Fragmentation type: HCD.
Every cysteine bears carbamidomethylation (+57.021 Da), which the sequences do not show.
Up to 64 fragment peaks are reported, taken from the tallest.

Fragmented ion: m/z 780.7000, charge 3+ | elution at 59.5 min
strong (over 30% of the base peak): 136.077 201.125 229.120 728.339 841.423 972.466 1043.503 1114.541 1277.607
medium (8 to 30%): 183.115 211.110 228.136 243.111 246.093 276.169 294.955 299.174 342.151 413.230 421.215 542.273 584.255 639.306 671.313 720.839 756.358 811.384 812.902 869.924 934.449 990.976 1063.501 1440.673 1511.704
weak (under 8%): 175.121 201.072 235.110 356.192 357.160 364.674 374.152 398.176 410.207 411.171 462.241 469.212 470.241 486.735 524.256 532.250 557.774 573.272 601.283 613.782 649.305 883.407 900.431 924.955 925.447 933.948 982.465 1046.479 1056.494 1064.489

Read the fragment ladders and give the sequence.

The precursor ion at m/z 780.7000 carries charge 3+, so its neutral mass is 2339.078 Da.

y series | from C-terminus | start H2O + H+ (19.018):
y1 175.121: +156.103 = R
y2 276.169: +101.048 = T
y3 413.230: +137.061 = H
y4 542.273: +129.043 = E
y5 671.313: +129.040 = E
y6 728.339: +57.026 = G
y7 841.423: +113.084 = L/I
y8 972.466: +131.043 = M
y9 1043.503: +71.037 = A
y10 1114.541: +71.038 = A
y11 1277.607: +163.066 = Y
y12 1440.673: +163.066 = Y
y13 1511.704: +71.031 = A
Gap between the last y ion and the whole peptide (MH+): 828.38 = an open gap

b ladder, read from the N-terminal end, beginning with a proton (1.007):
b2 229.120: +228.113 = possibly D + L/I, or E + V, or M + P (order not shown)
b ion 900.431: +671.311 = an open gap
b ion 1063.501: +163.070 = Y

Between the cleavages of b 229.120 and y 1511.704, by the precursor mass: 600.27 = an open gap

So far the sequence reads (228.113 Da)(600.27 Da)AYYAAMLGEEHTR, with masses in place of the unread parts. Mass does not tell L from I, so L stands for either.

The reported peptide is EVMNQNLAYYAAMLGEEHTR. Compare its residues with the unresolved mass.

EV weighs 228.111, for the gap of 228.113.
MNQNL weighs 600.269, for the gap of 600.27.
Calculated mass 2339.067 Da; observed 2339.078 Da.

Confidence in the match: confident
Assignments: y1 at 175.12 | y2 at 276.17 | y3 at 413.23 | y4 at 542.27 | y5 at 671.31 | y6 at 728.34 | y6^2 at 364.67 | y7 at 841.42 | y7^2 at 421.22 | y8 at 972.47 | y8^2 at 486.74 | y9 at 1043.50 | y10 at 1114.54 | y10^2 at 557.77 | y11 at 1277.61 | y11^2 at 639.31 | y12 at 1440.67 | y12^2 at 720.84 | y13 at 1511.70 | y13^2 at 756.36 | y14^2 at 812.90 | y15^2 at 869.92 | y16^2 at 933.95 | y17^2 at 990.98 | y18^2 at 1056.49 | b2 at 229.12 | b8 at 900.43 | b9 at 1063.50 | y16-H2O^2 at 924.96 | y16-NH3^2 at 925.45 | y17-NH3^2 at 982.47 | b2-H2O at 211.11 | b3-H2O at 342.15 | b5-H2O at 584.26 | b7-H2O at 811.38 | b8-NH3 at 883.41 | b9-NH3 at 1046.48 | a2 at 201.13 | int(NL) at 228.14 | int(AY) at 235.11 | int(NQ) at 243.11 | int(MN) at 246.09 | int(NLA) at 299.17 | int(MNQ) at 374.15 | int(AYY) at 398.18 | int(NLAY) at 462.24 | int(AYYA) at 469.21 | int(NQNL) at 470.24 | imm Y at 136.08 | y16^2+i at 934.45